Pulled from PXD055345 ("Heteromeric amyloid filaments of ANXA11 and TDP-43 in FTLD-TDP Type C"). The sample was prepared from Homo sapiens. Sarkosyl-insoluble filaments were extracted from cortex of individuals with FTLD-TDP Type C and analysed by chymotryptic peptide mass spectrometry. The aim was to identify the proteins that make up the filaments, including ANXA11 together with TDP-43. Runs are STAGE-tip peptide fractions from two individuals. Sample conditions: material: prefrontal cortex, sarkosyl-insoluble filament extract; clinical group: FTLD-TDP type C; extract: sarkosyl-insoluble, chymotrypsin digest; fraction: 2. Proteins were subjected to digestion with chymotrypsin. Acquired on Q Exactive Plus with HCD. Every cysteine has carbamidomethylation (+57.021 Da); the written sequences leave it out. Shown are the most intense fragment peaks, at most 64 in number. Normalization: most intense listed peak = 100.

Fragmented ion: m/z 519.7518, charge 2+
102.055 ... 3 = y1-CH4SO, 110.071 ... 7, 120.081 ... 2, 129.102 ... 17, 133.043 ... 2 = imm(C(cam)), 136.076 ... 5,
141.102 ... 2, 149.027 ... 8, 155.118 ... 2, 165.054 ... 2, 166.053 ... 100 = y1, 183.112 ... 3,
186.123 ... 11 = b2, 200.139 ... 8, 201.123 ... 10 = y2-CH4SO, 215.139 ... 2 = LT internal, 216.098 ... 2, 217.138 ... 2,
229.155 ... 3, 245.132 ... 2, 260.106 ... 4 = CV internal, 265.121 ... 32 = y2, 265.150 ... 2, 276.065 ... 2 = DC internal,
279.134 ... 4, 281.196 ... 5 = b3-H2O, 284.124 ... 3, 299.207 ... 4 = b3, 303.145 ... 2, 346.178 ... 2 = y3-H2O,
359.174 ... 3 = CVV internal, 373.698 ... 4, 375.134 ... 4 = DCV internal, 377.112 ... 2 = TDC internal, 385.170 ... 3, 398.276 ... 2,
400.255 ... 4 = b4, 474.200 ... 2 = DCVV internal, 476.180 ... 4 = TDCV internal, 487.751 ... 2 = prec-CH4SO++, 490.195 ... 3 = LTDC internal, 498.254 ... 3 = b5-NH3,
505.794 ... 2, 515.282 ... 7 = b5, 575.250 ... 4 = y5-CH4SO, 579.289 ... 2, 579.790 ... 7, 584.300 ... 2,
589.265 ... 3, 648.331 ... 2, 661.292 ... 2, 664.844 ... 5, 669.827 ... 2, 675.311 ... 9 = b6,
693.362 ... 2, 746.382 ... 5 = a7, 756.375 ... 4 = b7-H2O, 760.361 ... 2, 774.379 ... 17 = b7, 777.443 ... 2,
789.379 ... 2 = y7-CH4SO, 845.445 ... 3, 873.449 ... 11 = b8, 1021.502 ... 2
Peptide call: GKLTDCVVM(ox)
Confidence in the match: 99%
Modified residues: oxidation on M9; Monoisotopic mass: 1037.4886 Da; Mass error: +0.5 ppm; Share of listed intensity explained: 68%; Bonds covered: 7 of 8; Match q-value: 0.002; Species: Homo sapiens; Precursor neutral mass: 1037.489 Da; Order taken from the database: G1-K2